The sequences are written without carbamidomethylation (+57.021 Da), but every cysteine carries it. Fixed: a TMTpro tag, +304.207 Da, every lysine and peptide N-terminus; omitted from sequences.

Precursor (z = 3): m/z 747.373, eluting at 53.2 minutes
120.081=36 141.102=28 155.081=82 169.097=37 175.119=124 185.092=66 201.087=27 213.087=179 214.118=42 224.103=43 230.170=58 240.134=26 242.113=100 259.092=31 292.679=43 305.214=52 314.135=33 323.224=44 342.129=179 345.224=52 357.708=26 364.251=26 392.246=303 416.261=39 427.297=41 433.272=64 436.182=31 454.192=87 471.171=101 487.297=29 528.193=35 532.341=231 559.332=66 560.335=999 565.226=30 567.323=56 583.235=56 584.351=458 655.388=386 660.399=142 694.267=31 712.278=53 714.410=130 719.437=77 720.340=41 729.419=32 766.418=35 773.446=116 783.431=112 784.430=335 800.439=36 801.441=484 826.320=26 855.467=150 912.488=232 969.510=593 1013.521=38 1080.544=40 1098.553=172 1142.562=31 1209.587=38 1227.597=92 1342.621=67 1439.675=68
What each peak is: internal-PA-28 (141.102), internal-PG (155.081), internal-PA (169.097), y1 (175.119), internal-SP (185.092), internal-AE (201.087), internal-PD (213.087), internal-PGS-18 (224.103), internal-APA (240.134), internal-PGS (242.113), internal-EE (259.092), y6^2 (292.679), whole tag (305.214), internal-PDE (342.129), y3 (345.224), a1 (364.251), b1 (392.246), y4 (416.261), internal-PGSPD (454.192), internal-PDEE (471.171), y5 (487.297), internal-PDEEG (528.193), a3 (532.341), b3 (560.335), y6-17 (567.323), internal-PGSPDE (583.235), y6 (584.351), y7 (655.388), b5 (714.410), y15^2 (720.340), y8-18 (766.418), a6 (773.446), b6-18 (783.431), y8 (784.430), b6 (801.441), y9 (855.467), y10 (912.488), y11 (969.510), b8 (1013.521), y12-18 (1080.544), y12 (1098.553), b9 (1142.562), y13-18 (1209.587), y13 (1227.597), y14 (1342.621), y15 (1439.675)
Peptide call: SPAPGSPDEEGGAEAPAAGIR
Est. probability: 99%
Close rivals: -
Bonds covered: 17 of 20
Species: Homo sapiens
Neutral mass: 2239.097 Da
Order taken from the database: P2-A3, P4-G5, G19-I20

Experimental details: The specimen is from Homo sapiens. Digestion of the proteins employed trypsin. Acquired on Orbitrap Exploris 480 with HCD.